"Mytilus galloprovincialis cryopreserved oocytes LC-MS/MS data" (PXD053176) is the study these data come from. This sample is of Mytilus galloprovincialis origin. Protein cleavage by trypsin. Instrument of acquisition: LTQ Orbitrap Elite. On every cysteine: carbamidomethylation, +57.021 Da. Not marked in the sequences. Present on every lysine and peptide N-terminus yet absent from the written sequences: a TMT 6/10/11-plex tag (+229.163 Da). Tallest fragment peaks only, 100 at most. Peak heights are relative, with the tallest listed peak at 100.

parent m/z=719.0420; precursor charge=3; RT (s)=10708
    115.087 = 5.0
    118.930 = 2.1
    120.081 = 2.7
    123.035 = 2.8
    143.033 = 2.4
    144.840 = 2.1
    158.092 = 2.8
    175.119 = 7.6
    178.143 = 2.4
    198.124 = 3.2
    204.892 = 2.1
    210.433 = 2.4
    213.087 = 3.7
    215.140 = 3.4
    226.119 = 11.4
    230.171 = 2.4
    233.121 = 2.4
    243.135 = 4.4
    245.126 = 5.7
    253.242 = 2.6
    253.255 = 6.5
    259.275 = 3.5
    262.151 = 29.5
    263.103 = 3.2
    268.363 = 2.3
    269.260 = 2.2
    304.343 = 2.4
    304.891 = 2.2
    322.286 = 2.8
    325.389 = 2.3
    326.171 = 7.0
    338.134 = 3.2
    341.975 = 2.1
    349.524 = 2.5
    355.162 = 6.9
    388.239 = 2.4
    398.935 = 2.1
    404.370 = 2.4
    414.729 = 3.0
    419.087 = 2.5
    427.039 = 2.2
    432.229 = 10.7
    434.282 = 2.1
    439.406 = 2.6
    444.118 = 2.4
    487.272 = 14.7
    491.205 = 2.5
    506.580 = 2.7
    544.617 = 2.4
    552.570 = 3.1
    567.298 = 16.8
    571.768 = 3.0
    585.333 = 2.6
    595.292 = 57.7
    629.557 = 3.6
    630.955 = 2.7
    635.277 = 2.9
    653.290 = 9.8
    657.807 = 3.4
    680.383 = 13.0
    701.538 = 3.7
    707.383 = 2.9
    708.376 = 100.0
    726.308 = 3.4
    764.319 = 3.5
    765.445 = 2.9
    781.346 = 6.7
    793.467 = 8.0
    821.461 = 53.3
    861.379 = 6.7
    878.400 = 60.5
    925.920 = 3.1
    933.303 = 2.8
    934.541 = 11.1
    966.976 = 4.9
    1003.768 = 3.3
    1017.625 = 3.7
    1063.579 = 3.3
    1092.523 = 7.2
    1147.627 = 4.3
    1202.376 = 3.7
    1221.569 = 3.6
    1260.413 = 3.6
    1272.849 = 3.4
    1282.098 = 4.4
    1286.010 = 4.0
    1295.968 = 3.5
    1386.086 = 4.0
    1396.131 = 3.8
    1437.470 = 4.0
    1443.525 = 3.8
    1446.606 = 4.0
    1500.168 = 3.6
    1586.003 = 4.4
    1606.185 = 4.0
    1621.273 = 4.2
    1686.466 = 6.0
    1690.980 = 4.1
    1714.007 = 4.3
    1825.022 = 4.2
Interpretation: DSYLILETLPQEFDSR - 0.99
Calculated monoisotopic mass: 2154.1048 Da
Cleavages seen: 11 of 15
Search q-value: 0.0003
Source protein: 26S proteasome regulatory subunit T5 (MGAL_10B045249, A0A8B6BI87)
Position in protein: 145-160
Organism: Mytilus galloprovincialis
Marked peaks: b4 at 708.376; y7 at 878.400; b3 at 595.292; b5 at 821.461; y2 at 262.151; a3 at 567.298; a4 at 680.383; internal-PQ at 226.119; b6 at 934.541; b2 at 432.229; y5 at 653.290; a5 at 793.467; y1 at 175.119; y9 at 1092.523; internal-PQE at 355.162; y7-NH3 at 861.379; y6 at 781.346; y2-NH3 at 245.126; internal-LE at 243.135; y10 at 1221.569; y6-NH3 at 764.319; internal-TL at 215.140; b7 at 1063.579; internal-PQ-CO at 198.124; internal-FD at 263.103; y5-H2O at 635.277; y1-NH3 at 158.092; F immonium at 120.081; tag ion at 230.171